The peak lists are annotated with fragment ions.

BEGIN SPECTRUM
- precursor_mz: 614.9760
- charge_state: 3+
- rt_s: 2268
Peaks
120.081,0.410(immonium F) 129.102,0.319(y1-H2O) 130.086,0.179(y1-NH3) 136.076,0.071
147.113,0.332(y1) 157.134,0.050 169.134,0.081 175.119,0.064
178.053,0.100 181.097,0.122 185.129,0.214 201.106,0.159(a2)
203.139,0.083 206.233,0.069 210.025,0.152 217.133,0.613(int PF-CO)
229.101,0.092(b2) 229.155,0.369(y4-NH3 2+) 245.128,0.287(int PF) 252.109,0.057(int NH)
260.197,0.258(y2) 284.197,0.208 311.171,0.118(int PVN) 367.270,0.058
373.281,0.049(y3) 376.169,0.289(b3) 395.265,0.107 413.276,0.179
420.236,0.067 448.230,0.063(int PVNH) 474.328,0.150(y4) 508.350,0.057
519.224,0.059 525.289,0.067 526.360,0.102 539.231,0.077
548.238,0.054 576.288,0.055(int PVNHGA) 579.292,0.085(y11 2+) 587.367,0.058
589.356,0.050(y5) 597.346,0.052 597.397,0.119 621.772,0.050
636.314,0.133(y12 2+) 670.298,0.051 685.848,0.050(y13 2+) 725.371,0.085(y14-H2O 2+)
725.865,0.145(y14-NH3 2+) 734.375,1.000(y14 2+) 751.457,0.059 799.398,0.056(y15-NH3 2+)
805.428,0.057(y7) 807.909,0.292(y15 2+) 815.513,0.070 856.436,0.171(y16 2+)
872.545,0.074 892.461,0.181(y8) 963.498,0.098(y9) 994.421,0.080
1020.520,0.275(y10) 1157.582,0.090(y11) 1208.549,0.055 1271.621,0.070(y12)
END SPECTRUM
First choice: MPFPVNHGASSEDTLLK
Certainty: 99%
Calculated monoisotopic mass: 1841.8982 Da | Precursor error: +4.3 ppm | Matched intensity: 71% | Cleavages seen: 15 of 16 | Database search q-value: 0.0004 | Source protein: Ubiquitin carboxyl-terminal hydrolase isozyme L1 (UCHL1, P09936) | Residues: 179-195 | Taxon: Homo sapiens | Residues the ladder does not order: S11-E12

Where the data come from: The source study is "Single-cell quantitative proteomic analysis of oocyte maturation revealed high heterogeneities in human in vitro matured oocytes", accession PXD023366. The material is from Homo sapiens. Single-cell label-free proteomics compared human oocytes at the germinal vesicle (immature) stage with metaphase II oocytes matured in vitro or in vivo, to describe protein changes during maturation and heterogeneity of in vitro matured oocytes. Several oocytes were often taken from the same donor. Experimental condition: material: oocyte (single cell); time: metaphase II; treatment: in vivo maturation. Proteolysis was carried out with trypsin. Fragment spectra were generated by HCD and measured on Q Exactive HF.